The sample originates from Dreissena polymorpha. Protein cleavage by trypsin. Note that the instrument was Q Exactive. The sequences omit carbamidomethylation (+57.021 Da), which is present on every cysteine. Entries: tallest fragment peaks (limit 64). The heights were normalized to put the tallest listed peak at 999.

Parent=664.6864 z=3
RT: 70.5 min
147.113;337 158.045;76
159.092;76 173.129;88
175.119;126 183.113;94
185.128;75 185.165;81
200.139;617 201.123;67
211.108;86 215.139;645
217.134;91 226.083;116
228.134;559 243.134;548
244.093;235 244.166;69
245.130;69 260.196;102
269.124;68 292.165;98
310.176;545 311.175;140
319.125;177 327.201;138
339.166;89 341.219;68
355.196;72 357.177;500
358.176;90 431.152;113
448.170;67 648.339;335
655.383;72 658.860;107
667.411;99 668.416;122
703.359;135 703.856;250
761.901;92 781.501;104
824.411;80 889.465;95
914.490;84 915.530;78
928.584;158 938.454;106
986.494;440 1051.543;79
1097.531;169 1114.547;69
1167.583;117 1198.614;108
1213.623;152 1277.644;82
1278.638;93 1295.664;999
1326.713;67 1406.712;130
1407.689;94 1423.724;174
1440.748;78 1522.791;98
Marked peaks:
| m/z | ion |
|---|---|
| 147.11 | y1 +K |
| 310.18 | y2 +Y |
| 938.45 | y7 |
| 1051.54 | y8 +I |
| 1198.61 | y9 +F |
| 1295.66 | y10 +P |
| 648.34 | y10^2+ |
| 1423.72 | y11 +Q |
| 1522.79 | y12 +V |
| 761.90 | y12^2+ |
| 243.13 | b2 +IE |
| 357.18 | b3 +N |
| 292.17 | y2-18 |
| 1277.64 | y10-18 |
| 1278.64 | y10-17 |
| 703.36 | y11-18^2+ |
| 703.86 | y11-17^2+ |
| 339.17 | b3-18 |
| 215.14 | a2 |
| 200.14 | int NI-28 |
| 217.13 | int PF-28 |
| 226.08 | int EN-18 |
| 228.13 | int NI |
| 244.09 | int EN |
| 245.13 | int PF |
| 327.20 | int NIV |
| 341.22 | int IVQ |
Proposed peptide: IENIVQPFILRDEDYK - near certain
Elemental formula: C91H142N22O28; Monoisotopic mass: 1991.0364 Da; Precursor error: +0.5 ppm; Bond coverage: 10 of 15; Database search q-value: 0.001; Protein match: Phosphotransferase (DPMN_066707, A0A9D3YXX0); Protein positions: 56-71; Protein's organism: Dreissena polymorpha; Peptide ends: one end was not made by the enzyme